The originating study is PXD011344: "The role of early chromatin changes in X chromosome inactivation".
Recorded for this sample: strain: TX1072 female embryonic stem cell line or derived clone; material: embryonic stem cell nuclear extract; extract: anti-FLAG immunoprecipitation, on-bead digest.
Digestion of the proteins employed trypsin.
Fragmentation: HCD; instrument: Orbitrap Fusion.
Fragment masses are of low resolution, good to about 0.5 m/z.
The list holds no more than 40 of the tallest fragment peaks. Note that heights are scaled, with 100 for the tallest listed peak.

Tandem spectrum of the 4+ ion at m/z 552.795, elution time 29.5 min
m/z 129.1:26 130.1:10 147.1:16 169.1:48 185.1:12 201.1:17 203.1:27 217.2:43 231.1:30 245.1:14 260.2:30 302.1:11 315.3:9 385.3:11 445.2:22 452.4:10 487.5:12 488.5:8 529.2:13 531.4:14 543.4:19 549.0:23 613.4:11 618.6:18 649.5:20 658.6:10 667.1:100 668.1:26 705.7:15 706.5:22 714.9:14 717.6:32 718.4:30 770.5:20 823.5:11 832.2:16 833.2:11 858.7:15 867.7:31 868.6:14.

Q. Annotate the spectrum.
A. 667.1 (y12++) | 217.2 (a2) | 717.6 (y13++) | 867.7 (y16++) | 260.2 (y2) | 129.1 (y1-H2O) | 445.2 (y12+++) | 618.6 (y11++) | 147.1 (y1) | 832.2 (y15++) | 245.1 (b2)

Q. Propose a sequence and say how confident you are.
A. {"LMTEATQTPSSSKKPVFDLK": "confident, 99%"}

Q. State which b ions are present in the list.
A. b2.

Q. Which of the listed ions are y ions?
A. y1, y2, y11, y12, y13, y15 and y16.

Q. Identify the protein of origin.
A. Nucleolar and spindle-associated protein 1 (Nusap1, Q9ERH4), residues 327 to 346.